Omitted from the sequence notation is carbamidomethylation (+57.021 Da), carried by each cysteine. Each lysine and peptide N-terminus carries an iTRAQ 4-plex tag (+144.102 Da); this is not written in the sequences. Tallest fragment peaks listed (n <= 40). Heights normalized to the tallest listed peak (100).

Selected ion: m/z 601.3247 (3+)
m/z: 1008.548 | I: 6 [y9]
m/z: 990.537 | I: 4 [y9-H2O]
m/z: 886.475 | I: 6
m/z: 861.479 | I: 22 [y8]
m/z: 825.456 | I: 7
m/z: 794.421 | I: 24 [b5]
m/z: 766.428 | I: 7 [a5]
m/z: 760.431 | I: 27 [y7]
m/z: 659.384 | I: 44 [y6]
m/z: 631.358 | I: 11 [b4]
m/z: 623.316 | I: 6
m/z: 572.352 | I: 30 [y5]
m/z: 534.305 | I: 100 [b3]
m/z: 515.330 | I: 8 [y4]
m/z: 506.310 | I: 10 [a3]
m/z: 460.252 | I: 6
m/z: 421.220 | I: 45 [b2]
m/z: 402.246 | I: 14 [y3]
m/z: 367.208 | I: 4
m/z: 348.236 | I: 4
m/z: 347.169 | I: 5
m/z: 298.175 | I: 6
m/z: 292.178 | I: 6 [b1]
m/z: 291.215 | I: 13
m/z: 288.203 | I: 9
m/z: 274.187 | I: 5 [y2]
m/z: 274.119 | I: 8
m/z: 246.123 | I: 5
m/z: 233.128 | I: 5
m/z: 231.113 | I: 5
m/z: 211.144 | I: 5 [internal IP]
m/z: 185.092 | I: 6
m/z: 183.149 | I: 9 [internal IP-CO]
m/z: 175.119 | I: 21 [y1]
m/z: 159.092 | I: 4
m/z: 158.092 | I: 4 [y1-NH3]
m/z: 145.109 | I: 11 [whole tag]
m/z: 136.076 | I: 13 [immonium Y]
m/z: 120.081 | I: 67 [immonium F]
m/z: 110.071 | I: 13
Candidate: FEIPYFTTSGIQVR, 0.99
Modified residues: only the fixed ones
Calculated monoisotopic mass: 1800.9532 Da
Precursor error: -0.5 ppm
Backbone bonds with an ion: 13 of 13
Protein match: AP-1 complex subunit mu-1 (Ap1m1, P35585)
Location: 380-393
Species: Mus musculus
Neutral mass: 1800.952 Da
Order not fixed by the main ion series: none

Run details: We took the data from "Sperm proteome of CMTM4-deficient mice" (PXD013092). Organism: Mus musculus. Experimental condition: material: sperm; itraq mix: Cmtm4 knockout and wild type. The protein sample was treated with trypsin for digestion. The measurements were made on Q Exactive.